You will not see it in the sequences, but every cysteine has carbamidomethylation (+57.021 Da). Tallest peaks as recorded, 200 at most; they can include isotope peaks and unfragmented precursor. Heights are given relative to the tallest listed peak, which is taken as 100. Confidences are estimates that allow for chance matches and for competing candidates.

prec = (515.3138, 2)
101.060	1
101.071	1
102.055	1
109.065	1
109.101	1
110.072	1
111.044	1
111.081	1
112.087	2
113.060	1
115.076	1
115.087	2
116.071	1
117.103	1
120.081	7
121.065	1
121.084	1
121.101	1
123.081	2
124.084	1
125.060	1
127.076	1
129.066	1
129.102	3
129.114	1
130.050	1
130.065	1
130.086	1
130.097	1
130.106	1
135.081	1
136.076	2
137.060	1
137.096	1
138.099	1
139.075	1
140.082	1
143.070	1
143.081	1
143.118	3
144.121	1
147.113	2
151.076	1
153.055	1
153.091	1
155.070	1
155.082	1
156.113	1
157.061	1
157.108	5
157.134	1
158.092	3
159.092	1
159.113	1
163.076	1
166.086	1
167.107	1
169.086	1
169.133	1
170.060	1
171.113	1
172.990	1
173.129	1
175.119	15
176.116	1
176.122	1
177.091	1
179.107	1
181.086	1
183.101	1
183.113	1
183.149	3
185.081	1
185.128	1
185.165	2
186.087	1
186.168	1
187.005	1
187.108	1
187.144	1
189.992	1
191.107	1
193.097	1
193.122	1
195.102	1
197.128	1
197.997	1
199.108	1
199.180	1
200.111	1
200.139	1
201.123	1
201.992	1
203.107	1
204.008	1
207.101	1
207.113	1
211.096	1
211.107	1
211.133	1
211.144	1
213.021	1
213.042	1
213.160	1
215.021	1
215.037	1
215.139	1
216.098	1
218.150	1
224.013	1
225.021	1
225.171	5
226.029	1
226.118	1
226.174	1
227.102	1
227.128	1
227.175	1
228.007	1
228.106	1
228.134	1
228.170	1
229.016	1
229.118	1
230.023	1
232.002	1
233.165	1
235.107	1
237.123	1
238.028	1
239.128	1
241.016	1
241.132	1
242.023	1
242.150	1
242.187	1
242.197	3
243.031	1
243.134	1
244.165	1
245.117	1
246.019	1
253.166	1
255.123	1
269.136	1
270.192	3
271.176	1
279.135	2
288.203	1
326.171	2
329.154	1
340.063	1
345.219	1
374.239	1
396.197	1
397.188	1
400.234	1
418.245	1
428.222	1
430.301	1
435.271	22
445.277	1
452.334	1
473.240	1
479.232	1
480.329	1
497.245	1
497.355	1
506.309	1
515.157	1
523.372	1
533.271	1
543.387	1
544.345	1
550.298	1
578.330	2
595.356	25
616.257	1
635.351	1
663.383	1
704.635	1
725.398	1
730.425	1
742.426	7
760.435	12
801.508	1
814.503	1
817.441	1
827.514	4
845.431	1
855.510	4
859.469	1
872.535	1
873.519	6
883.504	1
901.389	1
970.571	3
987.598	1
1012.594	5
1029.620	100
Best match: RIPLDFLR (0.99)
Chemical formula: C48H80N14O11
Mass error: -0.1 ppm
Backbone bonds with an ion: 7 of 7
Assigned peaks: 1029.620 = p; 595.356 = b5; 435.271 = y3; 175.119 = y1; 760.435 = y6; 120.081 = imm F; 742.426 = b6; 873.519 = y7; 157.108 = y1-H2O; 855.510 = b7; 827.514 = a7; 270.192 = b2; 183.149 = internal IP-CO; 158.092 = y1-NH3; 242.197 = a2; 578.330 = b5-NH3; 112.087 = imm R-NH3; 326.171 = internal PLD; 253.166 = b2-NH3; 271.176 = y2-NH3; 211.144 = internal IP; 480.329 = b4; 550.298 = y4; 418.245 = y3-NH3; 201.123 = internal LD-CO; 725.398 = b6-NH3; 506.309 = p-H2O 2+; 176.122 = y1 13C; 288.203 = y2; 663.383 = y5; 121.084 = imm F 13C; 452.334 = a4; 229.118 = internal LD; 533.271 = y4-NH3; 129.114 = a1; 473.240 = internal PLDF

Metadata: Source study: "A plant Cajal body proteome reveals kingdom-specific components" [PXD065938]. Sample source (organism): Nicotiana benthamiana. Conditions of this sample: material: leaf; extract: streptavidin-enriched biotinylated proteins; treatment: biotin labelling; method: Q Exactive HF, top7; pooled peak list. Enzyme: trypsin. Where isotope peaks gave a fragment's charge, it was converted to its singly charged m/z.